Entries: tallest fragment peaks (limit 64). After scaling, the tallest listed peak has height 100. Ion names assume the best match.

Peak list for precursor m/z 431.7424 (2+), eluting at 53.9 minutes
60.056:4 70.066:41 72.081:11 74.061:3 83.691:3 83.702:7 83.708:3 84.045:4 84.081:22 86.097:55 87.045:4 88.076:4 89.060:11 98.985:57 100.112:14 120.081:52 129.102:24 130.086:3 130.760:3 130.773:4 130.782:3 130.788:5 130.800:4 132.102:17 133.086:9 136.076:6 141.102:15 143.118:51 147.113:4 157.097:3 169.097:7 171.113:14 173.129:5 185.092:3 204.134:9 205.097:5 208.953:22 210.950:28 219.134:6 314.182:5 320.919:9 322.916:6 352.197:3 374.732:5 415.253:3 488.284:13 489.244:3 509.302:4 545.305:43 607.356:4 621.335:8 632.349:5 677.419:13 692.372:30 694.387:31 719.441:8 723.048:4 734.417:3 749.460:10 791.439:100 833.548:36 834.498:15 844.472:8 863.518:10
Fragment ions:
147.113: y1
204.134: y2
488.284: y6
545.305: y7
692.372: y8
791.439: y9
171.113: b2
129.102: y1-H2O
130.086: y1-NH3
143.118: a2
72.081: imm(V)
84.081: imm(K-NH3)
120.081: imm(F)
Best candidate: AVFGAGGVGK
Posterior probability: 55%
Lower-ranked matches: GLFGGAGVGK, probability 40%
Observed mass: 861.470 Da

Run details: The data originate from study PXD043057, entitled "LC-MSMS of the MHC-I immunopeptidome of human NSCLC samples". The sample was sourced from Homo sapiens. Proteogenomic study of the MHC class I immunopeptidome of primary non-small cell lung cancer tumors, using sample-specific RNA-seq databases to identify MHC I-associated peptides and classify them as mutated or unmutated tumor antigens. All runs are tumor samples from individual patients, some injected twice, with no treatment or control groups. Recorded for this sample: material: lung tumor tissue; clinical group: non-small cell lung carcinoma; extract: MHC class I immunoprecipitation (W6/32), eluted peptides. The analysis was done without digesting the sample with a protease. MS instrument: orbitrap.